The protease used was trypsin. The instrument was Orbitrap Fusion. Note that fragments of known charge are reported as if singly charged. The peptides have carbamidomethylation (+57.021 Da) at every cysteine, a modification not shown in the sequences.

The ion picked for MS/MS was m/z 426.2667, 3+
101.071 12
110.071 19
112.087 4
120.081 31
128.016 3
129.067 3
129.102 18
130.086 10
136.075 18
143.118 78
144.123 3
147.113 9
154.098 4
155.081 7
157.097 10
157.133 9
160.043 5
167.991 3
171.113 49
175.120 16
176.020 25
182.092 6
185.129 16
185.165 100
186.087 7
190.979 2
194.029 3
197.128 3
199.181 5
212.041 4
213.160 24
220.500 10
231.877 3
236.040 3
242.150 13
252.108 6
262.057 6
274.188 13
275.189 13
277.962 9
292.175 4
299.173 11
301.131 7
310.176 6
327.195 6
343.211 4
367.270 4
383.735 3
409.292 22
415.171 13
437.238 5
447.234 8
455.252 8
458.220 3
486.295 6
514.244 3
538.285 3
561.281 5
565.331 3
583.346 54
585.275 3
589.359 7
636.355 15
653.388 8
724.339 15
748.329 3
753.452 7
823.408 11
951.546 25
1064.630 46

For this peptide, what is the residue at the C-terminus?
Residue: arginine (R).

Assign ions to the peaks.
175.12	y1
343.21	y3
653.39	y6
327.20	y6 2+
383.74	y7 2+
951.55	y9
1064.63	y10
589.36	y11 2+
213.16	b2
636.36	y6-NH3
185.17	a2
299.17	int LGQ
101.07	immonium Q
112.09	immonium R-NH3

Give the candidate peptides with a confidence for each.
VLLGQLPGRPAR
Reliability: confident, 99%